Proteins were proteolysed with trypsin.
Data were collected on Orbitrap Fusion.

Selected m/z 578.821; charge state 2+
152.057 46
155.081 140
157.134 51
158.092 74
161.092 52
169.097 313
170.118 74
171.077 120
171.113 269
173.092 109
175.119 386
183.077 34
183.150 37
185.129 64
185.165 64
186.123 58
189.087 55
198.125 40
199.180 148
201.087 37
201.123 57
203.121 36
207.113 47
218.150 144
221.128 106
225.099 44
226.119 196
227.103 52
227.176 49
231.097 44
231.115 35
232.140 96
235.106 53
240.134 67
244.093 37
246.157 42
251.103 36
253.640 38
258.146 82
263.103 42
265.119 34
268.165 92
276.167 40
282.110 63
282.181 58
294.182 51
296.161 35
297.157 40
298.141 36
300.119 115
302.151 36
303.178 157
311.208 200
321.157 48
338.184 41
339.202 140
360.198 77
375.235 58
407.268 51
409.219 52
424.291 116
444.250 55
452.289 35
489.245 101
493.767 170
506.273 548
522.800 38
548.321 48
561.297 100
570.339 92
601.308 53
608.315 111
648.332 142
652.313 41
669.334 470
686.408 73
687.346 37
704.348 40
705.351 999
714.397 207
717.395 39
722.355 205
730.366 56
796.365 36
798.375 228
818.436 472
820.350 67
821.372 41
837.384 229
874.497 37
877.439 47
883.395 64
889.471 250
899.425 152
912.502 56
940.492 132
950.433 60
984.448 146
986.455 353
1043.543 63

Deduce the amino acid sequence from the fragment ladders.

The 2+ precursor ion, m/z 578.821, has neutral mass 1155.627 Da.

The y-ion series, read from the C-terminus, with a start of 19.018 (water plus a proton):
y1 175.119: +156.101 = R
y2 276.167: +101.048 = T
y3 375.235: +99.068 = V
y(n) 561.297: +186.062 = possibly W, or A + D, or E + G (order not shown)
y(n) 648.332: +87.035 = S
y(n) 705.351: +57.019 = G
y(n) 818.436: +113.085 = L/I
y(n) 889.471: +71.035 = A
y(n) 1043.543: +154.072 = possibly G + P (order not shown)
Subtracting the last y ion from MH+: 113.09 = L/I

b-ion ladder, read starting at the N-terminus, from a single proton (1.007):
b2 171.113: +170.106 = possibly A + V, or G + L/I (order not shown)
b3 268.165: +97.052 = P
b4 339.202: +71.037 = A
b5 452.289: +113.087 = L/I

Between the cleavages of b 171.113 and y 1043.543, by the precursor mass: 57.01 = G

So far the sequence reads LGPALGS[186.062]VTR, with masses in place of the unread parts. L stands for leucine or isoleucine, which have the same mass.

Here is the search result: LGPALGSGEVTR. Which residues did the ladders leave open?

186.062 Da is GE, whose residues add up to 186.064.
Total: 1155.625 Da calculated, 1155.627 Da from the precursor.

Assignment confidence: secure
Peak identities: 175.119 is y1 +R | 276.167 is y2 +T | 375.235 is y3 +V | 561.297 is y5 +GE | 648.332 is y6 +S | 705.351 is y7 +G | 818.436 is y8 +L | 889.471 is y9 +A | 493.767 is y10 2+ +P | 1043.543 is y11 +G | 171.113 is b2 +LG | 268.165 is b3 +P | 339.202 is b4 +A | 452.289 is b5 +L | 158.092 is y1-NH3 | 687.346 is y7-H2O | 311.208 is a4 | 424.291 is a5 | 226.119 is int(GPA) | 240.134 is int(LGS-H2O) | 258.146 is int(LGS) | 282.181 is int(PAL)
Probable co-eluting peptide: ATFDNTFQGR (2+, m/z 578.77): 173.092 is b2 | 232.140 is y2 | 360.198 is y3 | 608.315 is y5 | 722.355 is y6 | 837.384 is y7 | 984.448 is y8